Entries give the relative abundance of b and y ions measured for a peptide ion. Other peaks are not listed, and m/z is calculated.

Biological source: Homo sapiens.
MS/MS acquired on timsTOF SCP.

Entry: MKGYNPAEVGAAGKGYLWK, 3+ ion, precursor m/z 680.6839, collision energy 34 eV
346.165	45	b6++
381.684	62	b7++
446.205	62	b8++
446.276	21	y3
461.761	53	y8++
480.228	17	b4
497.279	100	y9++
525.790	52	y10++
575.324	48	y11++
594.270	53	b5
691.323	20	b6
716.356	61	b15++
723.891	38	y14++
762.360	48	b7
851.477	34	y7
890.954	33	y17++
891.403	39	b8
990.471	44	b9
1047.493	24	b10
1050.573	9	y10
1149.641	59	y11

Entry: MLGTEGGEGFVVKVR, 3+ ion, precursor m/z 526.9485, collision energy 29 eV
302.153	78	b3
374.247	95	y6++
402.282	50	y3
403.201	75	b4
495.790	59	y9++
501.351	61	y4
524.301	67	y10++
600.419	53	y5
639.346	34	y12++
667.857	100	y13++
747.488	33	y6
804.509	71	y7
933.552	24	y8
979.419	41	b10
1047.595	41	y10

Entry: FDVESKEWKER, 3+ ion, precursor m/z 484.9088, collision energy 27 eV
263.103	49	b2
309.672	100	y4++
432.257	19	y3
481.756	73	y7++
546.278	11	y8++
595.812	94	y9++
618.336	49	y4
653.325	88	y10++
706.341	25	b6
747.378	10	y5
962.505	46	y7
1091.548	43	y8

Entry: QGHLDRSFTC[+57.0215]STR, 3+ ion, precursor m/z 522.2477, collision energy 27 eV
323.146	36	b3
436.230	34	b4
507.743	11	y8++
523.229	84	y4
565.256	57	y9++
621.798	100	y10++
624.277	51	y5
690.328	48	y11++
718.839	76	y12++
771.345	23	y6
858.377	20	y7

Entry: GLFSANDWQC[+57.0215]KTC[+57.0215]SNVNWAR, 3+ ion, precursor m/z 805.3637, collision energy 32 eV
246.156	23	y2
318.181	50	b3
323.177	66	y5++
405.213	56	b4
432.235	77	y3
476.250	100	b5
546.278	62	y4
554.254	81	y9++
590.293	37	b6
618.301	18	y10++
645.347	52	y5
698.316	86	y11++
705.320	55	b7
759.390	44	y6
762.346	49	y12++
784.835	47	b13++
828.351	77	b14++
846.422	52	y7
855.385	70	y13++
912.899	71	y14++
934.906	25	b16++
969.920	43	y15++
1005.439	87	y16++
1006.452	10	y8
1048.955	50	y17++
1122.489	44	y18++

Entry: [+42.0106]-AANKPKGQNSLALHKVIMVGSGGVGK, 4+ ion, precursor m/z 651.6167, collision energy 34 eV
360.224	85	y4
417.246	48	y5
504.278	39	y6
519.770	71	b10++
561.299	100	y7
566.331	7	y12++
611.831	66	b12++
634.861	90	y13++
652.378	80	b6
660.367	35	y8
691.403	51	y14++
709.399	40	b7
736.902	40	b14++
783.463	33	y16++
791.408	52	y9
826.979	44	y17++
837.458	58	b8
904.492	27	y10
1003.560	70	y11

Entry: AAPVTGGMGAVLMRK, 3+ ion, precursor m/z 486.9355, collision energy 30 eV
303.214	45	y2
323.707	87	y5++
359.226	60	y6++
434.254	77	y3
453.257	100	y8++
547.338	49	y4
560.802	81	y11++
646.407	42	y5
658.862	79	y13++
717.444	27	y6
774.465	44	y7
1019.549	10	y10

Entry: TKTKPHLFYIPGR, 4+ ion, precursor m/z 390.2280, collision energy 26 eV
230.150	28	b2
232.140	24	y2
329.193	100	y3
331.198	49	b3
347.206	47	b6++
403.748	49	b7++
442.277	26	y4
477.282	48	b8++
550.306	32	y9++
558.814	33	b9++
693.404	10	b6
953.557	12	b8

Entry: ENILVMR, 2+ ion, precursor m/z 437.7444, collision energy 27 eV
306.159	50	y2
357.177	59	b3
405.228	100	y3
518.312	38	y4
631.396	28	y5

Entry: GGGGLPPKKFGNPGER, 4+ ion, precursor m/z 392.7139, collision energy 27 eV
361.183	60	y3
452.735	81	y8++
458.236	100	y4
565.309	57	y10++
613.836	55	y11++
629.300	77	y6
776.369	45	y7
904.464	45	y8

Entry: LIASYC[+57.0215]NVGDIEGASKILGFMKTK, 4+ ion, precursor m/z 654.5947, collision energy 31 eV
227.175	86	b2
254.152	58	y4++
376.255	25	y3
640.873	59	y12++
708.339	75	b6
711.386	44	y6
761.937	100	y14++
822.381	14	b7
847.961	75	y16++
1093.498	50	b10